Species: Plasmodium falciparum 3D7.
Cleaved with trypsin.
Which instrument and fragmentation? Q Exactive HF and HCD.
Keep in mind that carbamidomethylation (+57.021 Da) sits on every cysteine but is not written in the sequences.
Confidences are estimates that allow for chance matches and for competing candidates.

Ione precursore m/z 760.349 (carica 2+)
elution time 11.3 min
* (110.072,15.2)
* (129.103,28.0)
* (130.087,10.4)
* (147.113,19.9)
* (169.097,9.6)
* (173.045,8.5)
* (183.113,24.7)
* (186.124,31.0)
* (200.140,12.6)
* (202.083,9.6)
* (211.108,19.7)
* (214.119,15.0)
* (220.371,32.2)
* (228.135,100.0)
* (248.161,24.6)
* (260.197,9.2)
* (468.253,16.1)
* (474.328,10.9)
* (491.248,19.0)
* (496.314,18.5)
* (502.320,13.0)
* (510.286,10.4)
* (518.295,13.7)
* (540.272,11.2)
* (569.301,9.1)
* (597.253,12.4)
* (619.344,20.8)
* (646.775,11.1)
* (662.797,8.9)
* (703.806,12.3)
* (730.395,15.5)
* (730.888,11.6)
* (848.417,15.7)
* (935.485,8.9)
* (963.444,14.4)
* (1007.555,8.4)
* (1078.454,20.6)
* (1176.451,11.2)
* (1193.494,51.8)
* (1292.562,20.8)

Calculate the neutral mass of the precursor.
From (m/z − 1.00728) × 2 we get 1518.683 Da.

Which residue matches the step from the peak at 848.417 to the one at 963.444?
Difference 115.027, in line with aspartate (D) (residue mass 115.027).

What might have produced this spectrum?
INVDDDNDKNETK
Conf.: 0.99

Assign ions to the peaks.
129.10 y1-H2O | 130.09 y1-NH3 | 147.11 y1 | 186.12 internal-NV-CO | 200.14 a2 | 211.11 b2-NH3 | 214.12 internal-NV | 228.14 b2 | 248.16 y2 | 491.25 y4 | 597.25 y10^2+ | 619.34 y5 | 646.78 y11^2+ | 703.81 y12^2+ | 848.42 y7 | 963.44 y8 | 1078.45 y9 | 1176.45 y10-NH3 | 1193.49 y10 | 1292.56 y11

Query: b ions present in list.
b2.

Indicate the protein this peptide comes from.
Ras-related protein Rab-11A (PF3D7_1320600, Q76NM4), residues 198 to 210.